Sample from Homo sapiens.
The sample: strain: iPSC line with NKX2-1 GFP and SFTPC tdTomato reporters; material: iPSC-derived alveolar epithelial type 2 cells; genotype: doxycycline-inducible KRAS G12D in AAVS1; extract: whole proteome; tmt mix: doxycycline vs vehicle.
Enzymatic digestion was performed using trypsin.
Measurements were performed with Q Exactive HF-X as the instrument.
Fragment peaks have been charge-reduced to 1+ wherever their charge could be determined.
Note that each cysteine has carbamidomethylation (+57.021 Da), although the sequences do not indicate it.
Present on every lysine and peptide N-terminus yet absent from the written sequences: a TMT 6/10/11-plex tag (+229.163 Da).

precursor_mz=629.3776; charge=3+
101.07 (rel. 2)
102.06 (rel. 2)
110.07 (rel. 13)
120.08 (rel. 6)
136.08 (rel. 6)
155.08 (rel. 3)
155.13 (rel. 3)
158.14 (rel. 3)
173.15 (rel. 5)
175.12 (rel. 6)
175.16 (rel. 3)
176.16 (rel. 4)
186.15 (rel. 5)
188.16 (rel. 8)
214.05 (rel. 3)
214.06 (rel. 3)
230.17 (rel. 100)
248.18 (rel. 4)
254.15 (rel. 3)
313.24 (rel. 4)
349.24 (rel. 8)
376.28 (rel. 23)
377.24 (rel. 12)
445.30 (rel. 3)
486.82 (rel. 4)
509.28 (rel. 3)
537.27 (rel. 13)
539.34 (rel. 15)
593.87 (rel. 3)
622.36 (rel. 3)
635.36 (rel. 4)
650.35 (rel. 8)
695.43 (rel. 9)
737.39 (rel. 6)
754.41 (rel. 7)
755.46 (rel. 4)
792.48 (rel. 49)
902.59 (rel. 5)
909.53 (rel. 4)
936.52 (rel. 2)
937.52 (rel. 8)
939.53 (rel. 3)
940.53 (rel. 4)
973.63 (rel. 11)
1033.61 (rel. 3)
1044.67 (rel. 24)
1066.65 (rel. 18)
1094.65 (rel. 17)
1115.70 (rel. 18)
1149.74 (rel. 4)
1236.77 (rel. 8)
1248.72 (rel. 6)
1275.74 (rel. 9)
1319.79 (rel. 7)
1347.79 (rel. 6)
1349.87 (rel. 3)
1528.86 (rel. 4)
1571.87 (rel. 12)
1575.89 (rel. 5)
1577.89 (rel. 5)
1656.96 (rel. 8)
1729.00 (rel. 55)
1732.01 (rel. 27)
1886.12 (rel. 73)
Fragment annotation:
- y1, 376.28
- y2, 539.34
- y4, 695.43
- y5, 792.48
- y6, 1149.74
- y7, 1236.77
- y8, 1349.87
- y9 2+, 755.46
- b1, 377.24
- b2, 537.27
- b3, 650.35
- b4, 737.39
- b5, 1094.65
- b7, 1248.72
- b8, 1347.79
- a1, 349.24
- a2, 509.28
- a3, 622.36
- a5, 1066.65
- a8, 1319.79
- precursor, 1886.12
- internal-PGV, 254.15
- imm(F), 120.08
- imm(Y), 136.08
- intact tag, 230.17
Possible identities: {"FCLSKPGVYK": "99%"}
PTMs: only the fixed ones
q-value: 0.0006
Observed mass: 1885.111 Da